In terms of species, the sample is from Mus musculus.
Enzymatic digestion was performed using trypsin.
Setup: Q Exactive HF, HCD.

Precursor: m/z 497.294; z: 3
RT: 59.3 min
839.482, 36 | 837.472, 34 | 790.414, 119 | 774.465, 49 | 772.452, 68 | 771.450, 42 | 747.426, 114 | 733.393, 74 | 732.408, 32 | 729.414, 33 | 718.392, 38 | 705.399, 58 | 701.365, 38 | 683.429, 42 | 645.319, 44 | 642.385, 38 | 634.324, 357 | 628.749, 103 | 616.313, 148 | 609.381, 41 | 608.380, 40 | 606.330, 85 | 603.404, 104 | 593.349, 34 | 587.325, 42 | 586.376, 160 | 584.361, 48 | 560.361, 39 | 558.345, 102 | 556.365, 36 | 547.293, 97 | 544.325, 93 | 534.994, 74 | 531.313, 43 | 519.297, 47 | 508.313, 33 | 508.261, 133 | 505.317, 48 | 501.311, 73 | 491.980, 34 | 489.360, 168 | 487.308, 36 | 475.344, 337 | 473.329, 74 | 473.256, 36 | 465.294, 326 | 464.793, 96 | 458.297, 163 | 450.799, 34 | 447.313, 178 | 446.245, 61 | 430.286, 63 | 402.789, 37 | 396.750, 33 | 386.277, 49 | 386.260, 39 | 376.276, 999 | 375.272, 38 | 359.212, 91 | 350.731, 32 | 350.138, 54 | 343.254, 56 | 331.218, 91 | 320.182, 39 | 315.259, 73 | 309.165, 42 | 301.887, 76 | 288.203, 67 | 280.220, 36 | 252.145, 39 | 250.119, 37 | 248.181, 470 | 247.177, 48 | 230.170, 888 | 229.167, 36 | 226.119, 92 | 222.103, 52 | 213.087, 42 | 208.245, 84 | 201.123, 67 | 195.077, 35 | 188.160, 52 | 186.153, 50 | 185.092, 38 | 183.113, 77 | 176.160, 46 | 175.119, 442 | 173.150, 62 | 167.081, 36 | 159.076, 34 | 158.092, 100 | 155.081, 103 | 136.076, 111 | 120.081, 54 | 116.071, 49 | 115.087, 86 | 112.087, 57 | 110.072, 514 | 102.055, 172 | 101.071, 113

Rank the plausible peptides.
(+229.16)-ESTSVGPQVK(+229.16)
How sure: 99%

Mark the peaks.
{"imm Q": 101.07, "imm E": 102.06, "cleaved tag": 230.17, "a1+": 331.22, "y4++": 350.73, "b1+": 359.21, "y1+": 376.28, "b2+": 446.25, "y2+": 475.34, "a3+": 519.30, "b3+": 547.29, "y3-NH3+": 586.38, "y3+": 603.40, "a4+": 606.33, "b4-H2O+": 616.31, "b4+": 634.32, "y4-NH3+": 683.43, "a5+": 705.40, "b5+": 733.39, "b6+": 790.41}

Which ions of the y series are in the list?
y1, y2, y3 and y4.

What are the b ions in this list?
b1, b2, b3, b4, b5 and b6.

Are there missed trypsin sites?
Zero missed sites.